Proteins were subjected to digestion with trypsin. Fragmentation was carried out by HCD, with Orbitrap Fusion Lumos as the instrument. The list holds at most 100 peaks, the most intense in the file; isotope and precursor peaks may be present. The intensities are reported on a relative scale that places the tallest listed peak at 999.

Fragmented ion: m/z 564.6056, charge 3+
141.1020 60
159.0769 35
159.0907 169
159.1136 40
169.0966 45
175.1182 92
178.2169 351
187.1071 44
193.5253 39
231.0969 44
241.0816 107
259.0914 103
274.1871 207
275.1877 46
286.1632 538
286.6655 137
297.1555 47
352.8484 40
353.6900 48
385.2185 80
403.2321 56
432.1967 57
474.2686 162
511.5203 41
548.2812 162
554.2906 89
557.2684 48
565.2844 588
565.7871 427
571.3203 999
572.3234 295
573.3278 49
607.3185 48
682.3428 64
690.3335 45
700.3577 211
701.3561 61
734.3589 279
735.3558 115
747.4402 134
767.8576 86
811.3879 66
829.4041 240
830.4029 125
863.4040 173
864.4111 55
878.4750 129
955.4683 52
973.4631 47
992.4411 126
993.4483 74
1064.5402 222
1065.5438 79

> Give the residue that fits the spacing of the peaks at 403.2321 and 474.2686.
Between the peaks lies a gap of 71.0365, matching alanine (A), for which the residue mass is 71.0371.

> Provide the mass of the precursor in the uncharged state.
Subtract 1.00728 from the m/z and multiply the result by 3: 1690.795 Da.

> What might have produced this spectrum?
K[GG]AAYWEEEPAEVR
Probability correct: 99%

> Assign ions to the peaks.
175.1182 y1
274.1871 y2
403.2321 y3
474.2686 y4
571.3203 y5
286.1632 y5++
700.3577 y6
829.4041 y7
385.2185 b3
548.2812 b4
734.3589 b5
863.4040 b6
992.4411 b7
554.2906 y5-NH3
682.3428 y6-H2O
811.3879 y7-H2O
297.1555 b2-NH3
141.1020 int(PA-CO)
169.0966 int(PA)
231.0969 int(EE-CO)
241.0816 int(EE-H2O)
259.0914 int(EE)
159.0907 imm W
275.1877 y2 isotope
286.6655 y5++ isotope
572.3234 y5 isotope
573.3278 y5 2nd isotope
701.3561 y6 isotope
735.3558 b5 isotope
830.4029 y7 isotope
864.4111 b6 isotope
993.4483 b7 isotope

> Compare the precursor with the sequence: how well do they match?
Using the theoretical m/z of 564.6056, one obtains an error of -0.1 ppm.

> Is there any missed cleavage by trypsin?
None were missed.